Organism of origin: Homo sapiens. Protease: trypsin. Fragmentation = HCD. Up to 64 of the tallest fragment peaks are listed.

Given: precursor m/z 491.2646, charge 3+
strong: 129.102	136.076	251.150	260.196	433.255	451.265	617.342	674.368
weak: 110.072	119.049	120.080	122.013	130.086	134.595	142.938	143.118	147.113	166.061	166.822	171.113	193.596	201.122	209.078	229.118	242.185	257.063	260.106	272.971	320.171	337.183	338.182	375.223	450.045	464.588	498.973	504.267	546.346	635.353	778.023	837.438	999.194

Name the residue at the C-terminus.
Lysine, written K.

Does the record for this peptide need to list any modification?
Yes: deamidation on N11.

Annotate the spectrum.
147.113 y1 +K; 260.196 y2 +L; 375.223 y3 +N[Deamidated]; 504.267 y4 +E; 617.342 y5 +L; 674.368 y6 +G; 837.438 y7 +Y; 251.150 b2 +IH; 338.182 b3 +S; 451.265 b4 +L; 635.353 b6 +PS; 129.102 y1-H2O; 130.086 y1-NH3; 242.185 y2-H2O; 320.171 b3-H2O; 433.255 b4-H2O; 143.118 int. GL-CO; 171.113 int. GL; 201.122 int. SL; 229.118 int. N[Deamidated]L; 110.072 immonium H; 136.076 immonium Y

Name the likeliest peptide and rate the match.
* IHSLPSYGLEN[Deamidated]LK (very strong)